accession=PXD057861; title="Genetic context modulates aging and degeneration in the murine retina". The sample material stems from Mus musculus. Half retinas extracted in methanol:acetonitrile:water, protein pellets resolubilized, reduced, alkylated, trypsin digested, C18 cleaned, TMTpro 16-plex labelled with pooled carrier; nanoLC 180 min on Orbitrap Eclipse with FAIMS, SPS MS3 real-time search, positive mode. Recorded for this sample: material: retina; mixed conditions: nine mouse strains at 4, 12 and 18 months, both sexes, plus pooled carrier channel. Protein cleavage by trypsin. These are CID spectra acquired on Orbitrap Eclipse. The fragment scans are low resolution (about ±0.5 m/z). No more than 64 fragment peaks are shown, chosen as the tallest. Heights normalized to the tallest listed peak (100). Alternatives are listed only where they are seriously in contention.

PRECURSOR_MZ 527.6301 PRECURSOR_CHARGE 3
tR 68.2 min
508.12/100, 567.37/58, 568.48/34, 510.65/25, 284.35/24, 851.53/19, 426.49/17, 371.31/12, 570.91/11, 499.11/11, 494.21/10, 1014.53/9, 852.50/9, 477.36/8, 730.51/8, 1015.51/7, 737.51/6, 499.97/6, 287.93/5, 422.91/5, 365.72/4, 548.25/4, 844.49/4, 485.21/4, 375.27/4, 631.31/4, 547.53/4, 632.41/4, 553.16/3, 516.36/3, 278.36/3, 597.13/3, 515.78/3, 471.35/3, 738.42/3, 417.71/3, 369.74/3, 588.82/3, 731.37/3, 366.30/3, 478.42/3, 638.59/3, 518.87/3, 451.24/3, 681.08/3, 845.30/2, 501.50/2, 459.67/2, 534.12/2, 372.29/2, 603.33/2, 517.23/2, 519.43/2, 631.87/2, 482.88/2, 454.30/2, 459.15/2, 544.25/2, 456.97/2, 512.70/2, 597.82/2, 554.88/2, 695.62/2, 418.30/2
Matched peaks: [(371.31, "y3"), (567.37, "y5"), (284.35, "y5++"), (730.51, "y6"), (844.49, "y7"), (422.91, "y7++"), (603.33, "y10++"), (477.36, "b2"), (737.51, "b4"), (851.53, "b5"), (426.49, "b5++"), (1014.53, "b6"), (508.12, "b6++"), (499.11, "b6-H2O++"), (372.29, "y3 isotope"), (478.42, "b2 isotope"), (731.37, "y6 isotope"), (738.42, "b4 isotope"), (845.30, "y7 isotope"), (852.50, "b5 isotope"), (1015.51, "b6 isotope")]
Assignment: [TMTpro]-ATPYNYPVPVR
Estimated confidence: 0.99
Calculated monoisotopic mass: 1579.8683 Da; Precursor mass error: +0.1 ppm; Source protein: NADH dehydrogenase [ubiquinone] 1 alpha subcomplex subunit 3 (Ndufa3, Q9CQ91); Location: 48-58; Measured neutral mass: 1579.868 Da; Order not shown by the fragments: P3-Y4, P7-V8, P9-R11